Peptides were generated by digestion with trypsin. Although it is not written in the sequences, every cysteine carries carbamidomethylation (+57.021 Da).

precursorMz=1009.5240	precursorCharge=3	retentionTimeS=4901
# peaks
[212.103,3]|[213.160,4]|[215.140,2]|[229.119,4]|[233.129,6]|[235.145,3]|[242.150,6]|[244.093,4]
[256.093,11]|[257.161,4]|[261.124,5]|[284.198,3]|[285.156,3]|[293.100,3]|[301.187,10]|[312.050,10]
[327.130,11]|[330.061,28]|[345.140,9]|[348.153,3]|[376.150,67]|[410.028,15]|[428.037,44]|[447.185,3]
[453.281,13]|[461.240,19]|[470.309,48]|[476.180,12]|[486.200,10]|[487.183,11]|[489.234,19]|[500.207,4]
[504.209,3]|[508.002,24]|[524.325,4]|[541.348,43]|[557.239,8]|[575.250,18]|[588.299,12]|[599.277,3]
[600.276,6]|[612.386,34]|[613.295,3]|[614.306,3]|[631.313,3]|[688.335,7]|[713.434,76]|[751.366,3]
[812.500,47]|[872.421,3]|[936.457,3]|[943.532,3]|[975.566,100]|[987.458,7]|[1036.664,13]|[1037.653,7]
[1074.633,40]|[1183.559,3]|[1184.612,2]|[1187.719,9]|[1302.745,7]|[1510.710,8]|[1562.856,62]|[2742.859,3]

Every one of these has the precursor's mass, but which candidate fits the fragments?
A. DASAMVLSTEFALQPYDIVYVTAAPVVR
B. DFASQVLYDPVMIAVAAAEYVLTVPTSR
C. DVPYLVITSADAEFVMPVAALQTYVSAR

DASAMVLSTEFALQPYDIVYVTAAPVVR, choice A. b and y ions matched to peaks: 14 for A, 0 for B and 1 for C.

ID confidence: 99%
Fragment assignments: y9 = 975.566, y7 = 713.434, int PYD = 376.150, y14 = 1562.856, y4 = 470.309, y8 = 812.500, y5 = 541.348, y10 = 1074.633, y6 = 612.386, int EFAL = 461.240, int PYDI = 489.234, b6 = 575.250, y4-NH3 = 453.281, b5 = 476.180, b3-H2O = 256.093, b4-H2O = 327.130, b4 = 345.140, y11 = 1187.719, b6-H2O = 557.239, y12 = 1302.745, b7 = 688.335, int LQ = 242.150, int PY-CO = 233.129, int PY = 261.124, int VL = 213.160, y5-NH3 = 524.325, y2-NH3 = 257.161, int DI = 229.119, int PYDIVY = 751.366, int QPYD = 504.209